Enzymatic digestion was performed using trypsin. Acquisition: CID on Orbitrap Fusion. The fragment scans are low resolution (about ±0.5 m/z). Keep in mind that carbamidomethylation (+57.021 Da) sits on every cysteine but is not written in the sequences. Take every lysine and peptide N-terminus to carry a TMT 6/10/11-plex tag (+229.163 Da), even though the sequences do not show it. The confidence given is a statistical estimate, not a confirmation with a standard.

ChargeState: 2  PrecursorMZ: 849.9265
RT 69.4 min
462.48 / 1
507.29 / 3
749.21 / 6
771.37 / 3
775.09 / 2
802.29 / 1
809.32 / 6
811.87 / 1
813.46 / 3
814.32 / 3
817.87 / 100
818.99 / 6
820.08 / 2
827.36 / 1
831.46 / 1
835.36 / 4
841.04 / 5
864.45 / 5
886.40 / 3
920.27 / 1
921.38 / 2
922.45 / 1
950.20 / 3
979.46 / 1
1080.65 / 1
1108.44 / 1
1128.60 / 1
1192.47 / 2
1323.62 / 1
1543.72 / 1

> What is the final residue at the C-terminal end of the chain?
Lysine (K)

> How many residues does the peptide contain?
Residues: 10.

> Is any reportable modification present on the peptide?
Yes, it carries oxidation on M2.

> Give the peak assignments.
y2 +MK 507.29, y5 +DLE 864.45, b5 835.36, b8 +DLE 1192.47, b9 +M 1323.62, precursor-H2O 2+ 841.04

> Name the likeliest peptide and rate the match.
NM[Oxidation]QTDDLEMK, probability 99%